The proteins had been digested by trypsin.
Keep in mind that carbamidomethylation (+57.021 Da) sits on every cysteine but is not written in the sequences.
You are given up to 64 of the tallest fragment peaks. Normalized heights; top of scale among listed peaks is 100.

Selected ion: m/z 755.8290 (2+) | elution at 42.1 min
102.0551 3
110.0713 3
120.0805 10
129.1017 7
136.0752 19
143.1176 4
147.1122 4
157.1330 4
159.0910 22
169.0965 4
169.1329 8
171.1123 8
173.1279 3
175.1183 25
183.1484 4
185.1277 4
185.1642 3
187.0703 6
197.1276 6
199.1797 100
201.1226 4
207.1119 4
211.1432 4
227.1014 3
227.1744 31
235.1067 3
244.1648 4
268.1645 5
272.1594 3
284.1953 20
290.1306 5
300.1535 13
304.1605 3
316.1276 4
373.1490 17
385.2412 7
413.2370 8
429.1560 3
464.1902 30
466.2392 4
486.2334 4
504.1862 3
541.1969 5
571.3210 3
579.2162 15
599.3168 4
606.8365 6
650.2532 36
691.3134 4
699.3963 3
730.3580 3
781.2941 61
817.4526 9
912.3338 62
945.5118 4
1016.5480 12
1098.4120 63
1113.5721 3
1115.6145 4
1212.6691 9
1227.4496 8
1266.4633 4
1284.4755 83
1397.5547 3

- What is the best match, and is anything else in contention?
  LIGEWMMADCER
How sure: 99%

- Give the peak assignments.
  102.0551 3 imm. E
110.0713 3 ?
120.0805 10 ?
129.1017 7 ?
136.0752 19 ?
143.1176 4 internal IG-CO
147.1122 4 ?
157.1330 4 ?
159.0910 22 imm. W
169.0965 4 ?
169.1329 8 ?
171.1123 8 internal IG
173.1279 3 ?
175.1183 25 y1
183.1484 4 ?
185.1277 4 ?
185.1642 3 ?
187.0703 6 internal GE
197.1276 6 ?
199.1797 100 a2
201.1226 4 ?
207.1119 4 ?
211.1432 4 ?
227.1014 3 ?
227.1744 31 b2
235.1067 3 ?
244.1648 4 ?
268.1645 5 ?
272.1594 3 ?
284.1953 20 b3
290.1306 5 ?
300.1535 13 internal IGE
304.1605 3 y2
316.1276 4 internal EW
373.1490 17 internal GEW
385.2412 7 a4
413.2370 8 b4
429.1560 3 ?
464.1902 30 y3
466.2392 4 ?
486.2334 4 internal IGEW
504.1862 3 internal GEWM
541.1969 5 y8-NH3++
571.3210 3 a5
579.2162 15 y4
599.3168 4 b5
606.8365 6 ?
650.2532 36 y5
691.3134 4 ?
699.3963 3 ?
730.3580 3 b6
781.2941 61 y6
817.4526 9 ?
912.3338 62 y7
945.5118 4 ?
1016.5480 12 ?
1098.4120 63 y8
1113.5721 3 ?
1115.6145 4 ?
1212.6691 9 ?
1227.4496 8 y9
1266.4633 4 y10-H2O
1284.4755 83 y10
1397.5547 3 y11